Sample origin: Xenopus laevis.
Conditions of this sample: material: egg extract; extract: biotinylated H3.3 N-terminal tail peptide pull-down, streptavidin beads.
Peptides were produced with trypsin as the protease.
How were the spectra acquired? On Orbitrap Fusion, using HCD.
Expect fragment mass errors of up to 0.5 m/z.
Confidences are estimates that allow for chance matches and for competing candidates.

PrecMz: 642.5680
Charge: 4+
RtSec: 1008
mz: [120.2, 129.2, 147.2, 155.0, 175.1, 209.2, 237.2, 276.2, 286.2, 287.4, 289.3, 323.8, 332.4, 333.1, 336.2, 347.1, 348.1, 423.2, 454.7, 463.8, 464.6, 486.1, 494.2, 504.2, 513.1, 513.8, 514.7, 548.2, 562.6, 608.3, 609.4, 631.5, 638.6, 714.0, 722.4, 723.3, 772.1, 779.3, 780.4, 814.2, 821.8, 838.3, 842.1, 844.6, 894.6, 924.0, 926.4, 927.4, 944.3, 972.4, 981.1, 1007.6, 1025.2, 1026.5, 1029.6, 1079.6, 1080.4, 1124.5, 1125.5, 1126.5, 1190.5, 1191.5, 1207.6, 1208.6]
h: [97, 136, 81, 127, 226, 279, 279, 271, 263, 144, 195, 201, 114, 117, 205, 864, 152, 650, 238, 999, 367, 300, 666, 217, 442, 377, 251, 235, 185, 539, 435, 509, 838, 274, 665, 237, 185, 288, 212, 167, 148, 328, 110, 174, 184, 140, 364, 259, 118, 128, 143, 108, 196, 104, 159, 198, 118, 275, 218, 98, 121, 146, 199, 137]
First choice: ERHPGSFDVVHVKDANGNNFATR
How sure: secure
Alternative assignments: none
Molecular formula: C110H167N37O35; Theoretical neutral mass: 2566.2425 Da; Mass error: +0.1 ppm; Share of listed intensity explained: 55%; Cleavages seen: 16 of 22; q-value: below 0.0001; Observed mass: 2566.243 Da; Order not fixed by the main ion series: E1-R2, P4-G5, S6-D8, D14-A15, G17-N18
Fragment matches: 175.1 = y1, 276.2 = y2, 286.2 = b2, 289.3 = b5^2+, 347.1 = y3, 423.2 = b3, 463.8 = b8^2+, 494.2 = y4, 513.1 = b9^2+, 548.2 = y15^3+, 562.6 = b10^2+, 608.3 = y5, 631.5 = b11^2+, 722.4 = y13^2+ or y6, 772.1 = y14^2+, 779.3 = y7, 838.3 = b15^2+, 926.4 = b8, 927.4 = b8 iso1, 1079.6 = y10, 1080.4 = y10 iso1, 1124.5 = b10, 1125.5 = b10 iso1, 1190.5 = y11-NH3, 1207.6 = y11, 1208.6 = y11 iso1